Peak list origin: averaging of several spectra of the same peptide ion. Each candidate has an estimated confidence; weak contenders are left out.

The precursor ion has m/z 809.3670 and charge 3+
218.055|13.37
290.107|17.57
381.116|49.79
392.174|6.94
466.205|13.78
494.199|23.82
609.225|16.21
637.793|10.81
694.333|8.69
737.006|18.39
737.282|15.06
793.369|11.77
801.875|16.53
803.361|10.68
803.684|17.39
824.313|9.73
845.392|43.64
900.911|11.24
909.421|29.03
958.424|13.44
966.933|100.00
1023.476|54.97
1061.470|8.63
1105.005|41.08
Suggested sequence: GC[+57.0215]YIDQSQSLNVHMEQANFGK
Match confidence: almost certain, 99%
Mods: carbamidomethylation on C2 | Cleavages seen: 10 of 20
Fragment assignments:
966.933: y(17)++
1023.476: y(18)++
381.116: b(3)
845.392: y(15)++
1105.005: y(19)++
909.421: y(16)++
494.199: b(4)
737.006: y(19)+++
803.684: precursor-NH3+++
801.875: y(14)++
609.225: b(5)
737.282: b(6)
466.205: a(4)
958.424: y(17)-NH3++
218.055: b(2)
793.369: y(7)
900.911: y(16)-NH3++
637.793: y(11)++
824.313: b(7)
694.333: y(12)++
1061.470: y(9)
392.174: internal YID

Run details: Biological source: Zea mays. For these spectra the fragmentation method was CID.